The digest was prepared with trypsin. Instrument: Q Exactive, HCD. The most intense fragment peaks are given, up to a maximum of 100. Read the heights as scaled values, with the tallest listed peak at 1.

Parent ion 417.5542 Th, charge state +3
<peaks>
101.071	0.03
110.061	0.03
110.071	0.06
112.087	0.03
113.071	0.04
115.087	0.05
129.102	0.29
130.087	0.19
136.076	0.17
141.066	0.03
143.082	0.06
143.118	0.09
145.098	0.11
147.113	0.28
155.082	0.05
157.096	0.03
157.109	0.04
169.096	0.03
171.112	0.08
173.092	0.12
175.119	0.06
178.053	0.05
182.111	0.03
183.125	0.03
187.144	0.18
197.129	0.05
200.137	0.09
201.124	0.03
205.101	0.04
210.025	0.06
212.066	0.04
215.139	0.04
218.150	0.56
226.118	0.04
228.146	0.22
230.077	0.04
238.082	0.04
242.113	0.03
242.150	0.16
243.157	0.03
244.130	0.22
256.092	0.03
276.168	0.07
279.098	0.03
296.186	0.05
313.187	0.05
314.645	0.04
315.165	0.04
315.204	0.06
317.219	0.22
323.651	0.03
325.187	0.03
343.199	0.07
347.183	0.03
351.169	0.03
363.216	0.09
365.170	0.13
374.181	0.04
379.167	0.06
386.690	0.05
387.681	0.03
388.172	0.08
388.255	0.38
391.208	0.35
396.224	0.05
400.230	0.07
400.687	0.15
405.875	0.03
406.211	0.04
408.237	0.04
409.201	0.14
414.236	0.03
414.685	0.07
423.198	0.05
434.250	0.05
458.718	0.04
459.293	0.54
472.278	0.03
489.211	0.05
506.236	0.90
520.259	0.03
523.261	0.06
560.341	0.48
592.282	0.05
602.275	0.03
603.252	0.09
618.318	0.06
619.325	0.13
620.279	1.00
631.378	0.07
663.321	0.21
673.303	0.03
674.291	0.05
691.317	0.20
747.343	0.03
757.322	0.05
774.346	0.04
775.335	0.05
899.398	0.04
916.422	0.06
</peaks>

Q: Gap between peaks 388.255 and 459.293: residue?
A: Gap 71.038: alanine (A), residue mass 71.037.

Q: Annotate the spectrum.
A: y1 at 147.113, y2 at 218.150, y3 at 317.219, y4 at 388.255, y5 at 459.293, y6 at 560.341, y7 at 631.378, b2 at 228.146, b3 at 391.208, b4 at 506.236, b5 at 620.279, b6 at 691.317, y1-H2O at 129.102, y1-NH3 at 130.087, y2-NH3 at 201.124, b3-NH3 at 374.181, b4-NH3 at 489.211, b5-NH3 at 603.252, b6-H2O at 673.303, b6-NH3 at 674.291, b7-NH3 at 775.335, b7-H2O^2 at 387.681, b7-NH3^2 at 388.172, b8-H2O^2 at 423.198, b9-H2O at 916.422, b9-H2O^2 at 458.718, a3 at 363.216, a5 at 592.282, a6 at 663.321, internal AA-CO at 115.087, internal AA at 143.082, internal AV-CO at 143.118, internal AT-CO at 145.098, internal AT-H2O at 155.082, internal AV at 171.112, internal AT at 173.092, internal ATA-H2O at 226.118, internal DN at 230.077, internal AAV at 242.150, internal ATA at 244.130, internal YD at 279.098, internal AAVA at 313.187, internal ATAA at 315.165, internal TAAV at 343.199, imm(R-NH3) at 112.087, imm(Y) at 136.076

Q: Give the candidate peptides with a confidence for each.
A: RAYDNATAAVAK (almost certain, 99%)

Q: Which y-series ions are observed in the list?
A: y1, y2, y3, y4, y5, y6 and y7.

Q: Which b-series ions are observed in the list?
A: b2, b3, b4, b5 and b6.

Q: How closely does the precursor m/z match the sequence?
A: The deviation from the calculated m/z of 417.5544 is -0.6 ppm.

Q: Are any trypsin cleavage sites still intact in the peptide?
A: It contains 1, located after R1.